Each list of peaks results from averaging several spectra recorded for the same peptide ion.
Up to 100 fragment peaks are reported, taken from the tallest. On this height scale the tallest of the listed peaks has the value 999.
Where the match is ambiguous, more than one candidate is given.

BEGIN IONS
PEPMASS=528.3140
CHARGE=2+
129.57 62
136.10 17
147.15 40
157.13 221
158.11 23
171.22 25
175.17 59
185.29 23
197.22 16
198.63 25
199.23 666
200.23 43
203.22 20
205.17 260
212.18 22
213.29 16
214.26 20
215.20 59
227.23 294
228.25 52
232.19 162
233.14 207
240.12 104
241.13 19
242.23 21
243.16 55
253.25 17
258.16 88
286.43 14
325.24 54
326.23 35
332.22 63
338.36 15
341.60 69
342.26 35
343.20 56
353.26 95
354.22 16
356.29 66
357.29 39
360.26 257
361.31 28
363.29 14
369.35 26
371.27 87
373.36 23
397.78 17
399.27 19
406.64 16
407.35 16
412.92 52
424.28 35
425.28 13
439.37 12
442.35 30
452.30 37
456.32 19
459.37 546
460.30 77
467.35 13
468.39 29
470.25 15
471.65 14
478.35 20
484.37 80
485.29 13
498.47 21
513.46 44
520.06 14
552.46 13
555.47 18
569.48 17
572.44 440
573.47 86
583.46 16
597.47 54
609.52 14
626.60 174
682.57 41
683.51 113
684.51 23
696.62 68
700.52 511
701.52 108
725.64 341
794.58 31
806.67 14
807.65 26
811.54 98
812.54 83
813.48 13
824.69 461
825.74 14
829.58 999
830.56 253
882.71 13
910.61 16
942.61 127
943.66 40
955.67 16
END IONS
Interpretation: LLEQIVQGR
Conf.: high
Not ruled out: none in contention
Modified residues: none
Calculated mass: 1054.6135 Da
Explained intensity: 67%
Cleavages seen: 8 of 8
Order not shown by the fragments: none
Peak identities: 175.17 -> y1, 232.19 -> y2, 360.26 -> y3, 459.37 -> y4, 572.44 -> y5, 700.52 -> y6, 829.58 -> y7, 942.61 -> y8, 227.23 -> b2, 356.29 -> b3, 484.37 -> b4, 597.47 -> b5, 696.62 -> b6, 824.69 -> b7, 157.13 -> y1-H2O, 215.20 -> y2-NH3, 342.26 -> y3-H2O, 343.20 -> y3-NH3, 442.35 -> y4-NH3, 683.51 -> y6-NH3, 811.54 -> y7-H2O, 199.23 -> a2, 361.31 -> y3 isotope, 460.30 -> y4 isotope, 485.29 -> b4 isotope, 573.47 -> y5 isotope, 684.51 -> y6-NH3 isotope, 701.52 -> y6 isotope, 825.74 -> b7 isotope, 830.56 -> y7 isotope, 943.66 -> y8 isotope

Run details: The sample was sourced from Zea mays. The technique used to fragment the peptides was HCD. Low-resolution MS/MS; allow 0.5 m/z on fragment masses.